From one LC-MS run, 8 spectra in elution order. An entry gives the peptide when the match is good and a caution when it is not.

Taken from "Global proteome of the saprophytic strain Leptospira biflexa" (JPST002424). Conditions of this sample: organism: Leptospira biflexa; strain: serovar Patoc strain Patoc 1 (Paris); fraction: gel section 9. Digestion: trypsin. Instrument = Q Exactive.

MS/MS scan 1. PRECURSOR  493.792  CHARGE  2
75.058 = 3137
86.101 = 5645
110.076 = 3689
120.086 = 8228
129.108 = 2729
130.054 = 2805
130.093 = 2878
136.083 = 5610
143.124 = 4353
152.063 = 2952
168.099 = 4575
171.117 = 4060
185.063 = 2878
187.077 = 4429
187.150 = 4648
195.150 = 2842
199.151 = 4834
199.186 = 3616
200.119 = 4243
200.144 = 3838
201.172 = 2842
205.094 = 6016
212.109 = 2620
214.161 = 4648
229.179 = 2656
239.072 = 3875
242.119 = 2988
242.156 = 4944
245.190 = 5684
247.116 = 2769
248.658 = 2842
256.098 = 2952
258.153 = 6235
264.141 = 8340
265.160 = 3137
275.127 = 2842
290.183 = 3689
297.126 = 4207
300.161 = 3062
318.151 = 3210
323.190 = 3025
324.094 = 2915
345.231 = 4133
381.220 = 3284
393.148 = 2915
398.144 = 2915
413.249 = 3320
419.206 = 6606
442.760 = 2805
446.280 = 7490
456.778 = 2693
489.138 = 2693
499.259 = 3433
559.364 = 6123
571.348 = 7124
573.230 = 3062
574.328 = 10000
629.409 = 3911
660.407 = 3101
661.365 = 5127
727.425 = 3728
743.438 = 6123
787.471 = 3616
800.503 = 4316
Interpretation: EGLLADLQK - 25%; QADLLGLTR - 20%
The fragments do not clearly separate these candidates.
Marked peaks, taking the likeliest candidate:
75.058 = 3137 "?"
86.101 = 5645 "?"
110.076 = 3689 "?"
120.086 = 8228 "?"
129.108 = 2729 "y1-H2O+"
130.054 = 2805 "?"
130.093 = 2878 "y1-NH3+"
136.083 = 5610 "?"
143.124 = 4353 "?"
152.063 = 2952 "?"
168.099 = 4575 "?"
171.117 = 4060 "?"
185.063 = 2878 "?"
187.077 = 4429 "b2+"
187.150 = 4648 "?"
195.150 = 2842 "?"
199.151 = 4834 "?"
199.186 = 3616 "?"
200.119 = 4243 "?"
200.144 = 3838 "?"
201.172 = 2842 "?"
205.094 = 6016 "?"
212.109 = 2620 "?"
214.161 = 4648 "?"
229.179 = 2656 "?"
239.072 = 3875 "?"
242.119 = 2988 "?"
242.156 = 4944 "?"
245.190 = 5684 "?"
247.116 = 2769 "?"
248.658 = 2842 "?"
256.098 = 2952 "?"
258.153 = 6235 "y2-NH3+"
264.141 = 8340 "?"
265.160 = 3137 "?"
275.127 = 2842 "?"
290.183 = 3689 "?"
297.126 = 4207 "?"
300.161 = 3062 "b3+"
318.151 = 3210 "?"
323.190 = 3025 "?"
324.094 = 2915 "?"
345.231 = 4133 "?"
381.220 = 3284 "?"
393.148 = 2915 "?"
398.144 = 2915 "?"
413.249 = 3320 "b4+"
419.206 = 6606 "?"
442.760 = 2805 "?"
446.280 = 7490 "?"
456.778 = 2693 "?"
489.138 = 2693 "?"
499.259 = 3433 "?"
559.364 = 6123 "?"
571.348 = 7124 "?"
573.230 = 3062 "?"
574.328 = 10000 "y5+"
629.409 = 3911 "?"
660.407 = 3101 "?"
661.365 = 5127 "?"
727.425 = 3728 "?"
743.438 = 6123 "?"
787.471 = 3616 "?"
800.503 = 4316 "y7+"

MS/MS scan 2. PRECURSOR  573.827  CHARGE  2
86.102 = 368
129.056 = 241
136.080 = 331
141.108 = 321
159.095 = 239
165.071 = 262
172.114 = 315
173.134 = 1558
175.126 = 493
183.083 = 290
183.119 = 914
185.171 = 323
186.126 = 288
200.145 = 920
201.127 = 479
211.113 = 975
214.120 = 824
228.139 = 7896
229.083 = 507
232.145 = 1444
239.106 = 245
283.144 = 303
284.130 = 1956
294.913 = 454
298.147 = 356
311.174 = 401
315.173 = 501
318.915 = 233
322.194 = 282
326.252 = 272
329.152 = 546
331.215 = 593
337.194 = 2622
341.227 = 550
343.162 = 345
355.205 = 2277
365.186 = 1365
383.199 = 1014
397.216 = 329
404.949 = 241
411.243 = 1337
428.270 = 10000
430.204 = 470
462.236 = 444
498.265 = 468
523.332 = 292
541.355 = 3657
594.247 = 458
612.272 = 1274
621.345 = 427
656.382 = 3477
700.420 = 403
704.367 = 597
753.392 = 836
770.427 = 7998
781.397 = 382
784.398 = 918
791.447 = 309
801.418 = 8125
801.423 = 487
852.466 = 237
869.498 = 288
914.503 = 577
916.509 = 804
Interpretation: LNQGLEAVFR - 65%
Marked peaks:
86.102 = 368 "?"
129.056 = 241 "?"
136.080 = 331 "?"
141.108 = 321 "?"
159.095 = 239 "?"
165.071 = 262 "?"
172.114 = 315 "?"
173.134 = 1558 "?"
175.126 = 493 "y1+"
183.083 = 290 "?"
183.119 = 914 "?"
185.171 = 323 "?"
186.126 = 288 "?"
200.145 = 920 "a2+"
201.127 = 479 "?"
211.113 = 975 "b2-NH3+"
214.120 = 824 "?"
228.139 = 7896 "b2+"
229.083 = 507 "?"
232.145 = 1444 "?"
239.106 = 245 "?"
283.144 = 303 "?"
284.130 = 1956 "?"
294.913 = 454 "?"
298.147 = 356 "?"
311.174 = 401 "y5++"
315.173 = 501 "?"
318.915 = 233 "?"
322.194 = 282 "y2+"
326.252 = 272 "?"
329.152 = 546 "?"
331.215 = 593 "?"
337.194 = 2622 "?"
341.227 = 550 "?"
343.162 = 345 "?"
355.205 = 2277 "?"
365.186 = 1365 "?"
383.199 = 1014 "?"
397.216 = 329 "?"
404.949 = 241 "?"
411.243 = 1337 "?"
428.270 = 10000 "?"
430.204 = 470 "?"
462.236 = 444 "?"
498.265 = 468 "?"
523.332 = 292 "?"
541.355 = 3657 "?"
594.247 = 458 "?"
612.272 = 1274 "?"
621.345 = 427 "y5+"
656.382 = 3477 "?"
700.420 = 403 "?"
704.367 = 597 "?"
753.392 = 836 "?"
770.427 = 7998 "?"
781.397 = 382 "?"
784.398 = 918 "?"
791.447 = 309 "y7+"
801.418 = 8125 "?"
801.423 = 487 "?"
852.466 = 237 "?"
869.498 = 288 "?"
914.503 = 577 "?"
916.509 = 804 "?"

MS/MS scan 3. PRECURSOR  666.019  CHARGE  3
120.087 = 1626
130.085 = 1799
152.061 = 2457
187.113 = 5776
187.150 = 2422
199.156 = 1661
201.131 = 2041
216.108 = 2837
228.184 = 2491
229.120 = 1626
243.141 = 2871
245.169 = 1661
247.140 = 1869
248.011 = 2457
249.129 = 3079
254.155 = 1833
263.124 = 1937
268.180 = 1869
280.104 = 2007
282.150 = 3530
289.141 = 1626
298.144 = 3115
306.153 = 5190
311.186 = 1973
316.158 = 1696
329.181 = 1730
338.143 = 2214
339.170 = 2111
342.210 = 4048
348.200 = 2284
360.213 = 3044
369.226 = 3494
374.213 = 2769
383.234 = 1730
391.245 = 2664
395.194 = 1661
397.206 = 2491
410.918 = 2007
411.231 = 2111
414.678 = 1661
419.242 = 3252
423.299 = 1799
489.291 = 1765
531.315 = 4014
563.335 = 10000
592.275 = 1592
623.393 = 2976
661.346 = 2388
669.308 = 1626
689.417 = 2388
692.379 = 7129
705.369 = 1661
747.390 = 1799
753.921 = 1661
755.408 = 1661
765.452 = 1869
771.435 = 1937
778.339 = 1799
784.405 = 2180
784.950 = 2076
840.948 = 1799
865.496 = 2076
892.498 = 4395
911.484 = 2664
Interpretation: DVTITAEVQQHIGDNTVR - 85%
PTMs: none | Calculated monoisotopic mass: 1995.0021 Da | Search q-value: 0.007
Marked peaks:
120.087 = 1626 "?"
130.085 = 1799 "?"
152.061 = 2457 "?"
187.113 = 5776 "a2+"
187.150 = 2422 "?"
199.156 = 1661 "?"
201.131 = 2041 "?"
216.108 = 2837 "?"
228.184 = 2491 "?"
229.120 = 1626 "?"
243.141 = 2871 "?"
245.169 = 1661 "?"
247.140 = 1869 "?"
248.011 = 2457 "?"
249.129 = 3079 "?"
254.155 = 1833 "?"
263.124 = 1937 "?"
268.180 = 1869 "?"
280.104 = 2007 "?"
282.150 = 3530 "?"
289.141 = 1626 "?"
298.144 = 3115 "b3-H2O+"
306.153 = 5190 "?"
311.186 = 1973 "?"
316.158 = 1696 "b3+"
329.181 = 1730 "?"
338.143 = 2214 "?"
339.170 = 2111 "?"
342.210 = 4048 "?"
348.200 = 2284 "?"
360.213 = 3044 "?"
369.226 = 3494 "?"
374.213 = 2769 "?"
383.234 = 1730 "?"
391.245 = 2664 "?"
395.194 = 1661 "?"
397.206 = 2491 "?"
410.918 = 2007 "?"
411.231 = 2111 "b4-H2O+"
414.678 = 1661 "?"
419.242 = 3252 "?"
423.299 = 1799 "?"
489.291 = 1765 "y4+"
531.315 = 4014 "?"
563.335 = 10000 "?"
592.275 = 1592 "?"
623.393 = 2976 "?"
661.346 = 2388 "y6+"
669.308 = 1626 "?"
689.417 = 2388 "?"
692.379 = 7129 "?"
705.369 = 1661 "?"
747.390 = 1799 "?"
753.921 = 1661 "?"
755.408 = 1661 "?"
765.452 = 1869 "?"
771.435 = 1937 "?"
778.339 = 1799 "?"
784.405 = 2180 "y14++"
784.950 = 2076 "?"
840.948 = 1799 "y15++"
865.496 = 2076 "?"
892.498 = 4395 "?"
911.484 = 2664 "y8+"

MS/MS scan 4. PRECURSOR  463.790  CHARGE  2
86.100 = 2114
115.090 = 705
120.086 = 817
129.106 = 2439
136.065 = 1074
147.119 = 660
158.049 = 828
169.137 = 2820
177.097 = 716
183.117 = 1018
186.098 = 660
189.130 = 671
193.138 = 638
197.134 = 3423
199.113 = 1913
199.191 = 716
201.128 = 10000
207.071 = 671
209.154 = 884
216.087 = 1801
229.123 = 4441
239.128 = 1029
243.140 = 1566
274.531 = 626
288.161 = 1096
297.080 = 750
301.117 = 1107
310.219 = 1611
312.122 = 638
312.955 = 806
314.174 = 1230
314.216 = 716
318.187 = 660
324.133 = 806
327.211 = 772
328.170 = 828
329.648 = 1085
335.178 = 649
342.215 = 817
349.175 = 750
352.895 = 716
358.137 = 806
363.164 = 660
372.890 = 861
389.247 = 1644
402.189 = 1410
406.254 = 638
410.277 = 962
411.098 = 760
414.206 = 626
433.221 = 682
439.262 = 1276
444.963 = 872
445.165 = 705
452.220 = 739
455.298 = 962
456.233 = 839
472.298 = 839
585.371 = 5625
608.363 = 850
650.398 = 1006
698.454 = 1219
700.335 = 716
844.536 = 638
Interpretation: DLLPVLEK - 90%
PTMs: none | Calculated monoisotopic mass: 925.5484 Da | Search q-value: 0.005
Marked peaks:
86.100 = 2114 "immonium L/I"
115.090 = 705 "?"
120.086 = 817 "?"
129.106 = 2439 "y1-H2O+"
136.065 = 1074 "?"
147.119 = 660 "y1+"
158.049 = 828 "?"
169.137 = 2820 "?"
177.097 = 716 "?"
183.117 = 1018 "?"
186.098 = 660 "?"
189.130 = 671 "?"
193.138 = 638 "?"
197.134 = 3423 "?"
199.113 = 1913 "?"
199.191 = 716 "?"
201.128 = 10000 "a2+"
207.071 = 671 "?"
209.154 = 884 "?"
216.087 = 1801 "?"
229.123 = 4441 "b2+"
239.128 = 1029 "?"
243.140 = 1566 "?"
274.531 = 626 "?"
288.161 = 1096 "?"
297.080 = 750 "?"
301.117 = 1107 "?"
310.219 = 1611 "int. LPV"
312.122 = 638 "?"
312.955 = 806 "?"
314.174 = 1230 "?"
314.216 = 716 "a3+"
318.187 = 660 "?"
324.133 = 806 "?"
327.211 = 772 "?"
328.170 = 828 "?"
329.648 = 1085 "?"
335.178 = 649 "?"
342.215 = 817 "b3+"
349.175 = 750 "?"
352.895 = 716 "?"
358.137 = 806 "?"
363.164 = 660 "?"
372.890 = 861 "?"
389.247 = 1644 "y3+"
402.189 = 1410 "?"
406.254 = 638 "?"
410.277 = 962 "?"
411.098 = 760 "?"
414.206 = 626 "?"
433.221 = 682 "?"
439.262 = 1276 "b4+"
444.963 = 872 "?"
445.165 = 705 "?"
452.220 = 739 "?"
455.298 = 962 "?"
456.233 = 839 "?"
472.298 = 839 "?"
585.371 = 5625 "y5+"
608.363 = 850 "?"
650.398 = 1006 "?"
698.454 = 1219 "y6+"
700.335 = 716 "?"
844.536 = 638 "?"

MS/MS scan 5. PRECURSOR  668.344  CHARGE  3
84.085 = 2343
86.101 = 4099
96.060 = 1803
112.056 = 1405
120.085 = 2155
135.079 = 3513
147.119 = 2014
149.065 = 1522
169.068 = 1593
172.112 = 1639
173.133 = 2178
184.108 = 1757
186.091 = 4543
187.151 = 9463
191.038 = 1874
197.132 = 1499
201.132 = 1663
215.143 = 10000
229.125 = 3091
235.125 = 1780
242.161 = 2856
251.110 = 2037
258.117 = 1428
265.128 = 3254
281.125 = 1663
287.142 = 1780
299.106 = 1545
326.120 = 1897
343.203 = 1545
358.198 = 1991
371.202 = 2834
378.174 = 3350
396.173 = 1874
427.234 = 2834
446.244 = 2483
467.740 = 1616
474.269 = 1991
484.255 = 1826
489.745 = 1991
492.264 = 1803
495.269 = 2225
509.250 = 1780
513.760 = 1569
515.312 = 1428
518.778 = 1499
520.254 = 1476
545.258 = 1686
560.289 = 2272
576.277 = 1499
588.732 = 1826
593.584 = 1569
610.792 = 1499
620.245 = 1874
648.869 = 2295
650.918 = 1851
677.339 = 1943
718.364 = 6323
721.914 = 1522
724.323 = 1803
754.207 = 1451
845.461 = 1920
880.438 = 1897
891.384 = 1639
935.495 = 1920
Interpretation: none found

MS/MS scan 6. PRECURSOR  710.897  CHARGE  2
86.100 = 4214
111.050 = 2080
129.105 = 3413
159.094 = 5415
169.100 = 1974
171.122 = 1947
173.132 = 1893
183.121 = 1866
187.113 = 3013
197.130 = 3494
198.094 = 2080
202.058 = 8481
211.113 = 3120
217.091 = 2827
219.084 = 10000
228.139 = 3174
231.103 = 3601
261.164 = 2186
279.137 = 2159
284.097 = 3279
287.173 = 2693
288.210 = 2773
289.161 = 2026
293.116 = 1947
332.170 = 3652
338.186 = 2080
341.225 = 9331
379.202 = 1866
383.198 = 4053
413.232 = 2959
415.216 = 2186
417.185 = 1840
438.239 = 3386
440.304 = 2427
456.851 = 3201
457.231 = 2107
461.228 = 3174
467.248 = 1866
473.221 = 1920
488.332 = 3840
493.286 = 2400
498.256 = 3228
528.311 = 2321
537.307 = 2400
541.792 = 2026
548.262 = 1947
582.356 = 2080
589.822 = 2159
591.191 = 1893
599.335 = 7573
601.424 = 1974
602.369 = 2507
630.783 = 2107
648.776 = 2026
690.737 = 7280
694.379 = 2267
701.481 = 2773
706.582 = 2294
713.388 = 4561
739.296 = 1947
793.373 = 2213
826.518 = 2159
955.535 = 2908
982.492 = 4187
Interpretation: AM[+15.9949]IQNM[+15.9949]VISLLR - 80%
Marked peaks:
86.100 = 4214 "immonium L/I"
111.050 = 2080 "?"
129.105 = 3413 "?"
159.094 = 5415 "?"
169.100 = 1974 "?"
171.122 = 1947 "?"
173.132 = 1893 "?"
183.121 = 1866 "?"
187.113 = 3013 "?"
197.130 = 3494 "?"
198.094 = 2080 "?"
202.058 = 8481 "?"
211.113 = 3120 "?"
217.091 = 2827 "?"
219.084 = 10000 "b2+"
228.139 = 3174 "?"
231.103 = 3601 "?"
261.164 = 2186 "?"
279.137 = 2159 "?"
284.097 = 3279 "?"
287.173 = 2693 "?"
288.210 = 2773 "y2+"
289.161 = 2026 "?"
293.116 = 1947 "?"
332.170 = 3652 "b3+"
338.186 = 2080 "?"
341.225 = 9331 "?"
379.202 = 1866 "?"
383.198 = 4053 "?"
413.232 = 2959 "?"
415.216 = 2186 "?"
417.185 = 1840 "?"
438.239 = 3386 "?"
440.304 = 2427 "?"
456.851 = 3201 "?"
457.231 = 2107 "?"
461.228 = 3174 "?"
467.248 = 1866 "?"
473.221 = 1920 "?"
488.332 = 3840 "y4+"
493.286 = 2400 "?"
498.256 = 3228 "?"
528.311 = 2321 "?"
537.307 = 2400 "?"
541.792 = 2026 "?"
548.262 = 1947 "?"
582.356 = 2080 "?"
589.822 = 2159 "?"
591.191 = 1893 "?"
599.335 = 7573 "?"
601.424 = 1974 "y5+"
602.369 = 2507 "?"
630.783 = 2107 "?"
648.776 = 2026 "?"
690.737 = 7280 "?"
694.379 = 2267 "?"
701.481 = 2773 "?"
706.582 = 2294 "?"
713.388 = 4561 "?"
739.296 = 1947 "?"
793.373 = 2213 "?"
826.518 = 2159 "?"
955.535 = 2908 "?"
982.492 = 4187 "?"

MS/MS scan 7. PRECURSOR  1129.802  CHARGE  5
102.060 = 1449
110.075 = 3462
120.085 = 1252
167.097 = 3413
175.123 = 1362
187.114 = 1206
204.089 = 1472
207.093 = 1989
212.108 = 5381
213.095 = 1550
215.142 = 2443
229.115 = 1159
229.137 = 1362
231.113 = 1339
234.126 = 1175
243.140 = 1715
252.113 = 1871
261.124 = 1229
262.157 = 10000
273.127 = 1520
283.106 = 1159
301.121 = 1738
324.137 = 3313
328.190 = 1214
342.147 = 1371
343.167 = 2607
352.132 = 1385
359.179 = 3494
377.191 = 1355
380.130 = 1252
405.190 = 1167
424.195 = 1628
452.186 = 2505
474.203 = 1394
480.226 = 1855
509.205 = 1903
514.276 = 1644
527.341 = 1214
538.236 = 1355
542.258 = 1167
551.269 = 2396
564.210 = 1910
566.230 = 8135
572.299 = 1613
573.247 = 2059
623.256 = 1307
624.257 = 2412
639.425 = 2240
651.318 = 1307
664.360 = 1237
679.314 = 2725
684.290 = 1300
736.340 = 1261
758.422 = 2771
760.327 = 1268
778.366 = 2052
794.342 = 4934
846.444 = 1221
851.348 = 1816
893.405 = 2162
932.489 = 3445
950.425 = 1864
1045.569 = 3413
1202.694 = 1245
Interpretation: no reliable match

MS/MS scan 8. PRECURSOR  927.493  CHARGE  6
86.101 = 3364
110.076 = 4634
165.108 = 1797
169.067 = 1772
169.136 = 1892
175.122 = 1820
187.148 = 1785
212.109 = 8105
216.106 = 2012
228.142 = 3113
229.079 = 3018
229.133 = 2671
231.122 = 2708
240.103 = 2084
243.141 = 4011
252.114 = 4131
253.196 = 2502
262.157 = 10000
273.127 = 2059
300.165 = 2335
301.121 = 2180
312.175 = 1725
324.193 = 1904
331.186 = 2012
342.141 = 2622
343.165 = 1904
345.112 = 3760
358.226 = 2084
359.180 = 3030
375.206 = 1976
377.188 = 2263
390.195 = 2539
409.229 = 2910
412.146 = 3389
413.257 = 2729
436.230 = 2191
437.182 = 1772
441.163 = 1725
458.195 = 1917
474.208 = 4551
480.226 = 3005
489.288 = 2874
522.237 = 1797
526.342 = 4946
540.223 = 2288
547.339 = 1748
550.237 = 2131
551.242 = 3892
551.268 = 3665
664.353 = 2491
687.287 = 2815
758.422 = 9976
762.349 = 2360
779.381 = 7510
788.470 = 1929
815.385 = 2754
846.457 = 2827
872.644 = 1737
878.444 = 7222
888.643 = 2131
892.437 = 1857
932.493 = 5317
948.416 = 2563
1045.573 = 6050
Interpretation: none found